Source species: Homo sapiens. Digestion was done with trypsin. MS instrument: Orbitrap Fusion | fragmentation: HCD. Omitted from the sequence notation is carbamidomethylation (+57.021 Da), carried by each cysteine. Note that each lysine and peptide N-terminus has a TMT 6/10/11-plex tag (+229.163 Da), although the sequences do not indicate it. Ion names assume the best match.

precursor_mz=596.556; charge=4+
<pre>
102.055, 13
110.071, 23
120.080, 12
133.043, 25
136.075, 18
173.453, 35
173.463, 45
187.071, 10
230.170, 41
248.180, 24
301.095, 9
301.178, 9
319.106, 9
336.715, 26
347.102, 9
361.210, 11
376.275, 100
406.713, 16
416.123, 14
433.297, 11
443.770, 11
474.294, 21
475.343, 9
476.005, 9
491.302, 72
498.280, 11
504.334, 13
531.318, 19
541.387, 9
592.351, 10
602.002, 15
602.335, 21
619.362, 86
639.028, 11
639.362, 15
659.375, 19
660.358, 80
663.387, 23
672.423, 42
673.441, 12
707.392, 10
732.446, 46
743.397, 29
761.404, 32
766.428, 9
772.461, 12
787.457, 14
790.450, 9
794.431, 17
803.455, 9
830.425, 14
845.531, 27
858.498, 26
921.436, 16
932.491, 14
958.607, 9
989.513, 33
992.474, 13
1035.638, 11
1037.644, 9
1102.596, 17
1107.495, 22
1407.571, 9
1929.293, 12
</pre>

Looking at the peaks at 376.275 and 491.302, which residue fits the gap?
Observed 115.027, residue mass 115.027, matched to aspartate (D).

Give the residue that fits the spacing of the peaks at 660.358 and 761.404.
A residue mass of 101.048, that of threonine (T), matches the observed gap of 101.046.

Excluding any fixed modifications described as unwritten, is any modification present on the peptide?
No reportable modification.

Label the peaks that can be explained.
376.275: y1 +K; 491.302: y2 +D; 619.362: y3 +Q; 732.446: y4 +L; 845.531: y5 +L; 958.607: y6 +I; 361.210: b1 +M; 474.294: b2 +L; 531.318: b3 +G; 660.358: b4 +E; 761.404: b5 +T; 921.436: b6 +C; 992.474: b7 +A; 1107.495: b8 +D; 602.335: y3-NH3; 301.178: y3-H2O²⁺; 743.397: b5-H2O; 187.071: int(GE); 301.095: int(CGT-H2O); 319.106: int(CGT); 347.102: int(CAD); 102.055: imm. E; 133.043: imm. C(cam); 230.170: intact tag

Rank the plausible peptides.
MLGETCADCGTILLQDK
Reliability: 0.99
Not ruled out: n/a

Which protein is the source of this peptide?
Protein ZNRD2 (ZNRD2, O60232), residues 48 to 64.